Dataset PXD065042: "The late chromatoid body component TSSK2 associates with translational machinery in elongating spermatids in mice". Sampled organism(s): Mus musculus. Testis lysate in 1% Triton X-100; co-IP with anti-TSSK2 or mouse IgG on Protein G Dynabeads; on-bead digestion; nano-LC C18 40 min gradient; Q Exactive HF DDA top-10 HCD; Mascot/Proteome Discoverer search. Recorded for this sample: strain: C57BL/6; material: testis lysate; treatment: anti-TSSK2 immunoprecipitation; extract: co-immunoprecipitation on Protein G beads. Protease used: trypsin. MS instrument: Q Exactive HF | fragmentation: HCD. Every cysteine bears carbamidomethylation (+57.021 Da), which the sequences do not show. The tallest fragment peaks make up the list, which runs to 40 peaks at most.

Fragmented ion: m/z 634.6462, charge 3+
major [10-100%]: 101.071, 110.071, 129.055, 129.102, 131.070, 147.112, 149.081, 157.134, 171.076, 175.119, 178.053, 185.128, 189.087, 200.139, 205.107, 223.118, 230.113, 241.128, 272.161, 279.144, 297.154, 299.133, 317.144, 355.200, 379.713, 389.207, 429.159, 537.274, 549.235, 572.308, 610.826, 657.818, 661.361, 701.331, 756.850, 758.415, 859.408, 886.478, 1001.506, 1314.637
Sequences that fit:
  LASTQSPSEDQPGSKVDR - very high, 99%
Modifications: none; Molecular formula: C77H128N24O32; Theoretical neutral mass: 1900.9126 Da; Intensity explained: 60%; Bonds covered: 10 of 17; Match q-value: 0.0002; Order not shown by the fragments: L1-A2, T4-Q5, P7-E9, G13-K15, V16-D17
Matched peaks:
mz,ion
101.071,immonium Q
157.134,a2
171.076,internal ST-H2O
175.119,y1
185.128,b2
189.087,internal ST
230.113,internal TQ
272.161,b3
299.133,internal STQ-H2O
317.144,internal STQ
355.200,b4-H2O
379.713,y7++
389.207,y3
429.159,internal PSED
657.818,y12++
661.361,y6
701.331,y13++
756.850,y14-NH3++
758.415,y7
859.408,y16++
886.478,y8
1001.506,y9
1314.637,y12